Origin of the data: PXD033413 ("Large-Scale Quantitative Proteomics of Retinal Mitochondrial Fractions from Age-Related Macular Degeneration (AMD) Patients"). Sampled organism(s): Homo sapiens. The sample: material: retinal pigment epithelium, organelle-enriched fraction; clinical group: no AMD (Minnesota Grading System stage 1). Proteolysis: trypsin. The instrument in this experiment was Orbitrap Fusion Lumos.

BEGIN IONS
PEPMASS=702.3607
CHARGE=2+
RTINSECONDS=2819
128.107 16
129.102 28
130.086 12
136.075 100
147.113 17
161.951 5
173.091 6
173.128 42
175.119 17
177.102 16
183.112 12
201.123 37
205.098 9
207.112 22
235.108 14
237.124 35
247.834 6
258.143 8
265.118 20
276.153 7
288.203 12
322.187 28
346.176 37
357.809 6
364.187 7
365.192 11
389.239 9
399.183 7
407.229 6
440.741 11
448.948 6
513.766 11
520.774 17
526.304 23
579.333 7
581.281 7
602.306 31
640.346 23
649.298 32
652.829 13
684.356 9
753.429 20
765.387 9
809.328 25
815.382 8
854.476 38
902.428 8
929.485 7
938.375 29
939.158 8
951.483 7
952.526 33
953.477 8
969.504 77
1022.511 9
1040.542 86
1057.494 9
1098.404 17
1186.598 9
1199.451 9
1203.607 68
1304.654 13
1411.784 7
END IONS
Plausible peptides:
1) VTYADTLNHLEK, secure, 99%
Mods: none; Molecular formula: C62H98N16O21; Error: -1.7 ppm; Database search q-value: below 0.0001; Observed mass: 1402.707 Da; Order taken from the database: none
Fragment annotation: 147.113 is y1, 276.153 is y2, 389.239 is y3, 526.304 is y4, 640.346 is y5, 753.429 is y6, 854.476 is y7, 969.504 is y8, 1040.542 is y9, 520.774 is y9++, 1203.607 is y10, 602.306 is y10++, 1304.654 is y11, 652.829 is y11++, 201.123 is b2, 364.187 is b3, 129.102 is y1-H2O, 130.086 is y1-NH3, 258.143 is y2-H2O, 951.483 is y8-H2O, 183.112 is b2-H2O, 346.176 is b3-H2O, 173.128 is a2, 207.112 is YA-CO internal, 235.108 is YA internal, 237.124 is TY-CO internal, 265.118 is TY internal, 365.192 is LNH internal, 136.075 is Y immonium
Probable second peptide in the scan: GFTC(cam)EC(cam)PDDFR (2+, m/z 702.27): 175.119 is y1, 205.098 is b2, 322.187 is y2, 649.298 is y5, 809.328 is y6, 938.375 is y7, 1098.404 is y8, 1199.451 is y9